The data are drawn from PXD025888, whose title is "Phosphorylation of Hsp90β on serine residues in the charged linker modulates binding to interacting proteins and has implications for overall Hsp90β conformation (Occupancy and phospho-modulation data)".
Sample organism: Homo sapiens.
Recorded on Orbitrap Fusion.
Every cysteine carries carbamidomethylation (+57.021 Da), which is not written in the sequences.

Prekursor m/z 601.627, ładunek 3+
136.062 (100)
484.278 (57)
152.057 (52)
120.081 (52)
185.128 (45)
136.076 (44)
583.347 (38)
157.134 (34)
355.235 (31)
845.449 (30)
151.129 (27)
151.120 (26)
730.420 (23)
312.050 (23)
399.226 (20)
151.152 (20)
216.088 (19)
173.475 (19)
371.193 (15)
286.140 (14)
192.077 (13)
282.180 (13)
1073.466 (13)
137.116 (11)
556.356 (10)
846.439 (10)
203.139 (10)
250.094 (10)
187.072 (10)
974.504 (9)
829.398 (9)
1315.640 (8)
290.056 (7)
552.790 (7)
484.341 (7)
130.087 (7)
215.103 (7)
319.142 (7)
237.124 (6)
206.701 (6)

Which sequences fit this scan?
  NK[Label:13C(6)15N(2)]EQGTYEDFVEGLR[Label:13C(6)15N(4)] 0.99

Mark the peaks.
120.081 imm(F); 136.076 imm(Y); 185.128 y1+; 187.072 internal EG; 286.140 internal VEG; 355.235 y3+; 399.226 internal VEGL; 484.278 y4+; 583.347 y5+; 730.420 y6+; 829.398 b7+; 845.449 y7+; 846.439 y7+ iso1; 1073.466 b9+